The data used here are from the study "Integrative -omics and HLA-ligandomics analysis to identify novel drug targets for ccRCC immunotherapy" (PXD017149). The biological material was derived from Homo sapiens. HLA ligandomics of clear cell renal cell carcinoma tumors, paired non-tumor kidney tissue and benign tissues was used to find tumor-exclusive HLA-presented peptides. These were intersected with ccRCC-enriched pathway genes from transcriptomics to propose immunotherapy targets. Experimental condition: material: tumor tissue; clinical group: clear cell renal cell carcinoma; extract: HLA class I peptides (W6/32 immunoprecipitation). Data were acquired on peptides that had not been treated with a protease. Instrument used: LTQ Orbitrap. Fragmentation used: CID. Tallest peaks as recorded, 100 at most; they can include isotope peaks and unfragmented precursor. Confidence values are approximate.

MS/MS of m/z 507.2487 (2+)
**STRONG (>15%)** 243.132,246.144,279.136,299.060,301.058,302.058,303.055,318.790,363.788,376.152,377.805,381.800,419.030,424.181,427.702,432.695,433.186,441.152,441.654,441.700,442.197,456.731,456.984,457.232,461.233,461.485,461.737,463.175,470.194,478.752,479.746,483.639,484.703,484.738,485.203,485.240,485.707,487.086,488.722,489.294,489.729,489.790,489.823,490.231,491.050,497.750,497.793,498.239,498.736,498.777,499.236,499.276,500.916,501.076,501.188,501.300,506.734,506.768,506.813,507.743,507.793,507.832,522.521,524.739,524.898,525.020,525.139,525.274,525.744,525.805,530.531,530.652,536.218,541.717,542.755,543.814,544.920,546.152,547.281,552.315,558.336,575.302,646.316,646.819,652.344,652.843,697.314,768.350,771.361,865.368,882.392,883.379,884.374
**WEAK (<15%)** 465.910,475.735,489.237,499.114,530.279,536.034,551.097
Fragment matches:
243.132,b2
246.144,y2
432.695,b8-H2O++
433.186,b8-NH3++
441.700,b8++
442.197,b8++ isotope
498.239,p-H2O++
498.736,p-NH3++
499.236,p-NH3++ isotope
697.314,b6
768.350,b7
771.361,y7
865.368,b8-NH3
882.392,b8
883.379,y8-NH3
Best candidate: IESHETANL
Chance of being right: 95%
Next best: none close
Modified residues: none | Calculated mass: 1012.4825 Da | Precursor mass error: +0.3 ppm | Intensity explained: 21% | From protein: PHD finger protein 3 (PHF3, Q92576) | Position in protein: 459-467 | Species: Homo sapiens | Measured neutral mass: 1012.483 Da